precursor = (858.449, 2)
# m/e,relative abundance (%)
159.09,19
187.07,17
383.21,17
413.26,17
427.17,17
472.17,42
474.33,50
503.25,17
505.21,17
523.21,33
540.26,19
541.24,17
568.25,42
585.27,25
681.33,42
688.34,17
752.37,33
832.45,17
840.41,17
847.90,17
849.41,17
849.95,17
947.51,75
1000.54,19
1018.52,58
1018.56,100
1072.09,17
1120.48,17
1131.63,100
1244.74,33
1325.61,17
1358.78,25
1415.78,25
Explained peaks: 474.33: y4 | 947.51: y9 | 1131.63: y11 | 1358.78: y13 | 1415.78: y14 | 187.07: b2 | 472.17: b5 | 585.27: b6 | 1000.54: y10-18 | 681.33: b7-17 | 752.37: b8-17 | 1325.61: b14-18
Peptide call: DANGNLLADGDSVTIIK (confidence 90%)
Share of listed intensity explained: 47%
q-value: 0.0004
Protein: Protein YjdM (yjdM, P0AFJ3)
Taxon: Escherichia coli
Measured neutral mass: 1714.883 Da
Order not shown by the fragments: D1-A2, L7-A8, D9-V13, T14-K17

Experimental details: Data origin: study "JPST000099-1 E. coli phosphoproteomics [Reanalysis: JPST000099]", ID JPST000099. Taxon: Escherichia coli. Experimental condition: extract: phosphopeptide enrichment. Digestion was done with trypsin. The measurements were made on TripleTOF 5600.